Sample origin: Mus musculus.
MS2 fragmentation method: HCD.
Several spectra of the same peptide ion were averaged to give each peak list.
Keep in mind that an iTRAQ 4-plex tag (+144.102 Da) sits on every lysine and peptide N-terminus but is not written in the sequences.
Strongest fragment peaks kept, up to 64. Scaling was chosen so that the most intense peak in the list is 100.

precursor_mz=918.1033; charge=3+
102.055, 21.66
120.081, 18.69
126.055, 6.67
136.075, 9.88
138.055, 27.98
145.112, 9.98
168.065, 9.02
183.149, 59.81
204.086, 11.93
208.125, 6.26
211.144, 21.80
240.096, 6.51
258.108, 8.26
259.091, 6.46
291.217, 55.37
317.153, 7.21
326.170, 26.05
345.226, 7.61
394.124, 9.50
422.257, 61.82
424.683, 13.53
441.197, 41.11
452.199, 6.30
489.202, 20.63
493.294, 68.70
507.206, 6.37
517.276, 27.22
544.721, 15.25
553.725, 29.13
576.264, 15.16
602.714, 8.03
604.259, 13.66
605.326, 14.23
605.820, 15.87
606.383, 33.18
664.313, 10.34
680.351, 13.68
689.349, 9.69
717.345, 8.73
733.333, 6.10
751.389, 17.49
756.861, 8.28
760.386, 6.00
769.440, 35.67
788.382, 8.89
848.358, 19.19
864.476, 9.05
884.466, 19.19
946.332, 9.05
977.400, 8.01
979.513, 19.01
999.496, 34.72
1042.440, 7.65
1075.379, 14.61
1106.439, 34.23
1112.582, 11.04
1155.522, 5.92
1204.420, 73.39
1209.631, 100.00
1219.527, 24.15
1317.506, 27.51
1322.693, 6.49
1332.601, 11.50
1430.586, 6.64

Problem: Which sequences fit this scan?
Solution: SLGDM[+15.9949]S[+79.9663]DEELLLPIDDYLAMK (confidence 99%)

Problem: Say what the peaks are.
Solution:
1209.631,y9
1204.420,b9
493.294,y3
422.257,y2
183.149,internal-LP-CO
291.217,y1
441.197,internal-PIDD
769.440,y5
999.496,y7
1106.439,b9-H3PO4
606.383,y4
1317.506,b10
517.276,b4
326.170,internal-PID
1219.527,b10-H3PO4
211.144,internal-LP
102.055,immonium E
848.358,b7-H3PO4
884.466,y6
605.820,y9²⁺ M+1
1075.379,b8
605.326,y9²⁺
604.259,internal-PIDDY
1332.601,b11-H3PO4
1112.582,y8
664.313,b5
145.112,cleaved tag
136.075,immonium Y
394.124,internal-DDY
946.332,b7
717.345,internal-PIDDYL
977.400,b8-H3PO4
345.226,b2
1430.586,b11
259.091,internal-EE
507.206,internal-IDDY
733.333,b6-H3PO4

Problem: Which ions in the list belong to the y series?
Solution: y1, y2, y3, y4, y5, y6, y7, y8 and y9.

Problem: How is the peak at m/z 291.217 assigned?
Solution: It is y1 at m/z 291.217: the last residue (K), charge 1+.